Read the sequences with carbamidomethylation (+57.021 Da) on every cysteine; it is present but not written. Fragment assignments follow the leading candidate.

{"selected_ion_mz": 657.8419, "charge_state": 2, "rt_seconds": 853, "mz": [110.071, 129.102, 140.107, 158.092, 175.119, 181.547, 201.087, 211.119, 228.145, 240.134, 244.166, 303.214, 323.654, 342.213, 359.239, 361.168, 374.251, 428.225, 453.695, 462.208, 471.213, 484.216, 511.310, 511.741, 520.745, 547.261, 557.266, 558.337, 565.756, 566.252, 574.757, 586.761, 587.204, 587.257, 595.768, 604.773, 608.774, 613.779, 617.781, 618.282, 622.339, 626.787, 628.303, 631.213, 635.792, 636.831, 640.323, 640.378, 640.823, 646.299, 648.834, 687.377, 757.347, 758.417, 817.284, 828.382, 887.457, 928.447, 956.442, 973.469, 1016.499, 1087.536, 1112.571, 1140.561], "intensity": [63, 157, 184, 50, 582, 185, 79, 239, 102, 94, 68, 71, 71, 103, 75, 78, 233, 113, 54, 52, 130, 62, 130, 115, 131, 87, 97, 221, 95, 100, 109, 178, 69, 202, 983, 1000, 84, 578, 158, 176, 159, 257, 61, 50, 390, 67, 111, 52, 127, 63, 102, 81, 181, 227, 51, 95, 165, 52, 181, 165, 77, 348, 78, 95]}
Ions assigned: 175.119 y1, 359.239 y2, 558.337 y4, 687.377 y5, 758.417 y6, 887.457 y7, 1016.499 y8, 1087.536 y9, 228.145 b2, 428.225 b4, 557.266 b5, 628.303 b6, 757.347 b7, 828.382 b8, 956.442 b9, 1140.561 b10, 158.092 y1-NH3, 342.213 y2-NH3, 211.119 b2-NH3, 928.447 a9, 1112.571 a10, 648.834 precursor-H2O 2+
Top hit: ARAEEAEAQK(prop)R [90%]
Modified residues: propionylation on K10
Monoisotopic mass: 1313.6688 Da
Precursor error: +0.4 ppm
Intensity explained: 31%
Backbone bonds with an ion: 9 of 10
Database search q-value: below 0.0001
Species: Homo sapiens
Observed mass: 1313.669 Da
Order not fixed by the main ion series: A1-R2

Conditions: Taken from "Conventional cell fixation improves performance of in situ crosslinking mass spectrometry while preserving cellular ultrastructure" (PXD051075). Organisms in this study: Escherichia coli and Homo sapiens. Conditions of this sample: strain: A549; material: cells; treatment: no fixation; dose: 1 mM labeling reagent; time: 30 min labeling; medium: Ham's F-12K with 10% FBS. Digestion of the proteins employed trypsin. Acquisition details: instrument Orbitrap Eclipse, fragmentation HCD.